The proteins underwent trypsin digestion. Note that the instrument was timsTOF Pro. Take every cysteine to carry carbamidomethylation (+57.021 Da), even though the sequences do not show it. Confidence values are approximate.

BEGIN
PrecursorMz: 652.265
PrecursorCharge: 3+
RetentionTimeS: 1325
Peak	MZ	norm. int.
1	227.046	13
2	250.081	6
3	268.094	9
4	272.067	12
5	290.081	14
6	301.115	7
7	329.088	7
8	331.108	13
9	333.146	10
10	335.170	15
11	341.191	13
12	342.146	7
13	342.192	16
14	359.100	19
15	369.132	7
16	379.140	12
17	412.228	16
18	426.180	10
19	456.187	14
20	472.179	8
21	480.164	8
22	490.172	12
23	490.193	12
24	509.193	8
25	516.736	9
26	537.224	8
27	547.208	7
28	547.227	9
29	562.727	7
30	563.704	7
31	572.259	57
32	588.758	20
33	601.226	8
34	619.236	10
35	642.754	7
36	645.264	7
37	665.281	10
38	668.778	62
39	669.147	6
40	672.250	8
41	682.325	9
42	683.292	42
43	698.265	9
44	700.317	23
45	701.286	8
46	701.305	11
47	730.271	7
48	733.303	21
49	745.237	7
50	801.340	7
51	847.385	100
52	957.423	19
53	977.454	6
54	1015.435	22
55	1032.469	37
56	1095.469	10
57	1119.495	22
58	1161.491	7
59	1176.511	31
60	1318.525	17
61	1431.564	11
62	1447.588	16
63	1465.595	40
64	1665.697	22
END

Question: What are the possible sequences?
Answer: ECSLECGSGQFQCAHGK
Confidence: 0.99

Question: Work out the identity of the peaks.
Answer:
mz,ion
272.067,b(2)-H2O
290.081,b(2)
341.191,y(3)
342.146,y(6)-NH3^2+
359.100,b(3)-H2O
369.132,int CAH
412.228,y(4)
472.179,b(4)-H2O
490.193,b(4)
516.736,y(9)^2+
572.259,y(5)
588.758,y(11)^2+
601.226,b(5)-H2O
619.236,b(5)
668.778,y(12)^2+
683.292,y(6)-NH3
700.317,y(6)
733.303,y(13)^2+
847.385,y(7)
1015.435,y(9)-NH3
1032.469,y(9)
1119.495,y(10)
1176.511,y(11)
1318.525,y(12)-H2O
1447.588,y(13)-H2O
1465.595,y(13)
1665.697,y(15)

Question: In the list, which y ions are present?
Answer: y3, y4, y5, y6, y7, y9, y10, y11, y12, y13 and y15.

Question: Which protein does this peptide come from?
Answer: EGF-like domain-containing protein (A0A8C7SEL4, Oncorhynchus mykiss), residues 360 to 376; number of other genes with the same peptide: 5.

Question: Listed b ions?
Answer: b2, b4 and b5.

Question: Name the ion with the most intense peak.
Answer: m/z 847.385 = y(7); the last 7 residues (FQCAHGK), charge 1+.